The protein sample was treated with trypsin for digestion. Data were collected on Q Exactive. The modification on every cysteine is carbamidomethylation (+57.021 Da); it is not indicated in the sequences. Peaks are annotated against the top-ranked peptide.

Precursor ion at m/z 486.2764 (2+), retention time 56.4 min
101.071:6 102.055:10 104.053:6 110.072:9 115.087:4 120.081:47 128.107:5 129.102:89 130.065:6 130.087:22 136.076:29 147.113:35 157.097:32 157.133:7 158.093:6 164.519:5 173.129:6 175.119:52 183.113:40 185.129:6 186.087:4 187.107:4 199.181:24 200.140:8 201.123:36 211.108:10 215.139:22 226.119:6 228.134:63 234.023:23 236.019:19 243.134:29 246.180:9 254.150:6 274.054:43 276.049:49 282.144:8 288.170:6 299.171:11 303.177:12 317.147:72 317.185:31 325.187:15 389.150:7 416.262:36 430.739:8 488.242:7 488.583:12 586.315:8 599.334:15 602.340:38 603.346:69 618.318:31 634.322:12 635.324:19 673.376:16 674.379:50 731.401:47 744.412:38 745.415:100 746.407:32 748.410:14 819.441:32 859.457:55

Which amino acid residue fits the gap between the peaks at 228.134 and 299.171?
The separation is 71.037, consistent with alanine (A) at residue mass 71.037.

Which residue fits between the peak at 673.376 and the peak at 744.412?
Gap of 71.036 observed, consistent with residue mass 71.037 for alanine (A).

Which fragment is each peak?
y1 175.119 | y2 303.177 | y3 416.262 | y4 602.340 | y5 673.376 | y6 744.412 | b2 228.134 | b3 299.171 | y1-NH3 158.093 | b2-NH3 211.108 | b3-NH3 282.144 | a2 200.140 | imm. Q 101.071

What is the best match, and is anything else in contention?
1) LNAAWLQR (prob. 0.99)

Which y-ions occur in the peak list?
y1, y2, y3, y4, y5 and y6.